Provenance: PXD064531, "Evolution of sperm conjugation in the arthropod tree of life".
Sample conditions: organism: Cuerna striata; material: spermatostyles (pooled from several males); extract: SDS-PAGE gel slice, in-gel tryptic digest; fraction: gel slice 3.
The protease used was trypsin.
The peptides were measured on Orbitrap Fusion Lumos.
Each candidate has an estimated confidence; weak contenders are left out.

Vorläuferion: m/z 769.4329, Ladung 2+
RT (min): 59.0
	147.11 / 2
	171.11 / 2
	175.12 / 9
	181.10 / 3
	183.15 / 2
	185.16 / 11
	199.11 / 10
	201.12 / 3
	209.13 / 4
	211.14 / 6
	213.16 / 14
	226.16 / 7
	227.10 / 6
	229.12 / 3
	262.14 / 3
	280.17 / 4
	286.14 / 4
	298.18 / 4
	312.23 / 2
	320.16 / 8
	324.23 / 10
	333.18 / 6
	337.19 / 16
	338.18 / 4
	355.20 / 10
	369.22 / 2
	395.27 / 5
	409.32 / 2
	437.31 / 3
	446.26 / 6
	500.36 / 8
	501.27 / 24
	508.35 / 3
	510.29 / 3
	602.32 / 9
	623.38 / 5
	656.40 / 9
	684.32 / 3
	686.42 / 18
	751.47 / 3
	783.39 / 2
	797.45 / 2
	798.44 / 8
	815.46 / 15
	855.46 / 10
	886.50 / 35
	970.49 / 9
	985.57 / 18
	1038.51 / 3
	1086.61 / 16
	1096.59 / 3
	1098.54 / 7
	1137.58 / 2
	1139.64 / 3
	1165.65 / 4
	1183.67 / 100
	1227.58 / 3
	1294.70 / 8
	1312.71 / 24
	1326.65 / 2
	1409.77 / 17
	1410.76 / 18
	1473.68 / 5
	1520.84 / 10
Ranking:
  KPEPTVAEGEVLIR - confident
Modified residues: none; Calculated mass: 1536.8512 Da; Precursor error: +0.1 ppm; Bond coverage: 11 of 13
Fragment assignments:
y11	1183.67
y8	886.50
y12	1312.71
y6	686.42
y9	985.57
y13 isotope	1410.76
y13	1409.77
b3-H2O	337.19
y10	1086.61
y7	815.46
int VL	213.16
int VL-CO	185.16
int PT	199.11
b3	355.20
y1	175.12
y7-NH3	798.44
y12-H2O	1294.70
y4	500.36
b2	226.16
int PE	227.10
y11-H2O	1165.65
int GEV	286.14
int PTV-H2O	280.17
b2-NH3	209.13
int PTV	298.18
int EV	229.12
int TV	201.12
int PT-H2O	181.10
b10	1038.51
int VA	171.11
y7-H2O	797.45
b11	1137.58
int PTVA	369.22